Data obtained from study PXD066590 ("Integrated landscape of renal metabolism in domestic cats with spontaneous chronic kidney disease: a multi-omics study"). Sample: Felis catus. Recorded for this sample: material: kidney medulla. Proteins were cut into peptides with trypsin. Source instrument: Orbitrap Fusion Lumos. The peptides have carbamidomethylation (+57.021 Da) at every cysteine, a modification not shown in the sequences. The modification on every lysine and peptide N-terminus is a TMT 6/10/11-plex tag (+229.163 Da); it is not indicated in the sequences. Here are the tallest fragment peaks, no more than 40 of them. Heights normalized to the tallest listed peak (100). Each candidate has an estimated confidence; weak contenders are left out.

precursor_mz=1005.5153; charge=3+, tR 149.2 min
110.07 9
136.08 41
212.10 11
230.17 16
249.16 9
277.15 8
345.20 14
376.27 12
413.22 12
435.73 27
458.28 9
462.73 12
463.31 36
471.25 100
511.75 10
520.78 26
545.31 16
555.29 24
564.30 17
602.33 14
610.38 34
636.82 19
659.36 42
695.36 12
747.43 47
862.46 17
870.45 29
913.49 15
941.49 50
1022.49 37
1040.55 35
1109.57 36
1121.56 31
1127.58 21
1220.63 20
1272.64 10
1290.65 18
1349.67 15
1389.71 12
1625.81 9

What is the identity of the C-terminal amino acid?
K (lysine).

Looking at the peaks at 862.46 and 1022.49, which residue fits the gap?
A gap of 160.03 fits cysteine (C) with carbamidomethylation, residue mass 160.03.

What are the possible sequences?
DLSGGPNAVSYVYLEVVCDHFSK (confidence 99%)

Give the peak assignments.
ion	m/z
imm. H	110.07
imm. Y	136.08
PN internal	212.10
cleaved tag	230.17
YL-CO internal	249.16
YL internal	277.15
b1	345.20
y1	376.27
b2	458.28
y2	463.31
y6^2	511.75
b3	545.31
b4	602.33
y3	610.38
b5	659.36
y4	747.43
y5	862.46
b7	870.45
a8	913.49
b8	941.49
y6	1022.49
b9	1040.55
b10-H2O	1109.57
y7	1121.56
b10	1127.58
y8	1220.63
b11-H2O	1272.64
b11	1290.65
y9	1349.67
b12	1389.71
y11	1625.81

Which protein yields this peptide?
Anaphylatoxin-like domain-containing protein (A0ABI7X0R5), residues 127 to 149.

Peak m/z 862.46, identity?
The ion y5 accounts for m/z 862.46: the last 5 residues (DHFSK), charge 1+.

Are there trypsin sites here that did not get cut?
None were missed.